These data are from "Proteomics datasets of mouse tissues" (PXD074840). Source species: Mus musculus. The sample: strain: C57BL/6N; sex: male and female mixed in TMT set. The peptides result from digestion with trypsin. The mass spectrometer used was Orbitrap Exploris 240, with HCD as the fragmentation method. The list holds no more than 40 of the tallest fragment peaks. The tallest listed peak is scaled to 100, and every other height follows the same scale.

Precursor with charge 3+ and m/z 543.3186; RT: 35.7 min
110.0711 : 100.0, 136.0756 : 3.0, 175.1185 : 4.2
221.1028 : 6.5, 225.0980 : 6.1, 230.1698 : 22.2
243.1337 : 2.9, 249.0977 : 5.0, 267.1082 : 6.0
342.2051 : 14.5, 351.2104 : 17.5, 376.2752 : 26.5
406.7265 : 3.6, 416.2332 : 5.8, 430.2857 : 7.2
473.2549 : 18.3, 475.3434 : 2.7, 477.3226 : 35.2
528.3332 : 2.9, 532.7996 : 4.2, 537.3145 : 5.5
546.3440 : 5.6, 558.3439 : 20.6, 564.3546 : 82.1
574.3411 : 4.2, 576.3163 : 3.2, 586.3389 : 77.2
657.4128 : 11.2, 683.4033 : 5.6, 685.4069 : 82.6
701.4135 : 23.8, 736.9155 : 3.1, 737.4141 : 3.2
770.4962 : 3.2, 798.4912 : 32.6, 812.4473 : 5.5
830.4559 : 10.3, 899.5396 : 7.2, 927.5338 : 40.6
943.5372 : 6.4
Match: (tmt)-GEGLVLEHSTK(tmt) - 99%
Modifications: a TMT 6/10/11-plex tag on the N-terminus and a TMT 6/10/11-plex tag on K11
Error: -0.4 ppm
Matched intensity: 95%
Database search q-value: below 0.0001
From protein: Amino acid transporter heavy chain SLC3A1 (Slc3a1, Q91WV7)
Residues: 643-653
Organism: Mus musculus
Measured neutral mass: 1626.934 Da
Ion assignments: {"110.0711": "H immonium", "225.0980": "int(HS)", "230.1698": "tag ion", "243.1337": "int(LE)", "249.0977": "int(EH-H2O)", "267.1082": "int(EH)", "342.2051": "y4-H2O++", "351.2104": "y4++", "376.2752": "y1", "406.7265": "y5-H2O++", "416.2332": "b2", "473.2549": "b3", "477.3226": "y2", "532.7996": "b8++", "537.3145": "precursor-H2O+++", "546.3440": "y3-H2O", "558.3439": "a4", "564.3546": "y3", "576.3163": "b9++", "586.3389": "b4", "657.4128": "a5", "683.4033": "y4-H2O", "685.4069": "b5", "701.4135": "y4", "770.4962": "a6", "798.4912": "b6", "812.4473": "y5-H2O", "830.4559": "y5", "899.5396": "a7", "927.5338": "b7", "943.5372": "y6"}